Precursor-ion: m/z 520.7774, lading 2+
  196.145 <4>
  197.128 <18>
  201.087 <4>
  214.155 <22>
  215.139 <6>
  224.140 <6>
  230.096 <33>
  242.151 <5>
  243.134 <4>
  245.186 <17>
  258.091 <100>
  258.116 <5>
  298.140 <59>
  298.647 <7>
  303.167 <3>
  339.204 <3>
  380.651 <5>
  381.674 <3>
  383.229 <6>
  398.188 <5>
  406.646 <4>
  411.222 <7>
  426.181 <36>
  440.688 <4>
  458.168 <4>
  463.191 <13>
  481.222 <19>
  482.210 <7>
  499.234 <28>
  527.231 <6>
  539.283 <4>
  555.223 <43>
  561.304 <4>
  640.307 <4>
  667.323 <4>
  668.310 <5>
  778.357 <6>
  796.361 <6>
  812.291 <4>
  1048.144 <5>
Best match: QLPC(cam)PAELL
Confidence: 0.99
Elemental formula: C46H77N11O14S; Calculated mass: 1039.5372 Da; Neutral mass: 1039.540 Da; Peptide ends: one end was not made by the enzyme; Order not shown by the fragments: Q1-L2, P5-A6
What each peak is:
  196.145 <4> <none>
  197.128 <18> <none>
  201.087 <4> <none>
  214.155 <22> <a2>
  215.139 <6> <none>
  224.140 <6> <b2-H2O>
  230.096 <33> <none>
  242.151 <5> <b2>
  243.134 <4> <none>
  245.186 <17> <y2>
  258.091 <100> <none>
  258.116 <5> <none>
  298.140 <59> <internal-PAE>
  298.647 <7> <none>
  303.167 <3> <none>
  339.204 <3> <b3>
  380.651 <5> <none>
  381.674 <3> <none>
  383.229 <6> <none>
  398.188 <5> <none>
  406.646 <4> <none>
  411.222 <7> <internal-PAEL>
  426.181 <36> <internal-PC(cam)PA>
  440.688 <4> <none>
  458.168 <4> <internal-C(cam)PAE>
  463.191 <13> <none>
  481.222 <19> <b4-H2O>
  482.210 <7> <b4-NH3>
  499.234 <28> <b4>
  527.231 <6> <none>
  539.283 <4> <none>
  555.223 <43> <internal-PC(cam)PAE>
  561.304 <4> <none>
  640.307 <4> <none>
  667.323 <4> <b6>
  668.310 <5> <internal-PC(cam)PAEL>
  778.357 <6> <b7-H2O>
  796.361 <6> <b7>
  812.291 <4> <none>
  1048.144 <5> <none>

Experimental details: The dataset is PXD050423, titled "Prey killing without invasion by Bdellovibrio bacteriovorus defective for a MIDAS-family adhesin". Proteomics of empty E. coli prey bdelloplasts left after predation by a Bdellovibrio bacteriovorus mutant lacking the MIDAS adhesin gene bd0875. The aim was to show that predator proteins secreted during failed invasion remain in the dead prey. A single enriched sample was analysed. Conditions of this sample: organism: Escherichia coli prey with Bdellovibrio bacteriovorus predator; strain: B. bacteriovorus HD100 Δbd0875 on E. coli S17-1; material: empty bdelloplasts enriched by Percoll gradient; genotype: predator deletion of bd0875 (MIDAS adhesin). For digestion, trypsin was used. MS/MS on Q Exactive, fragmentation by HCD.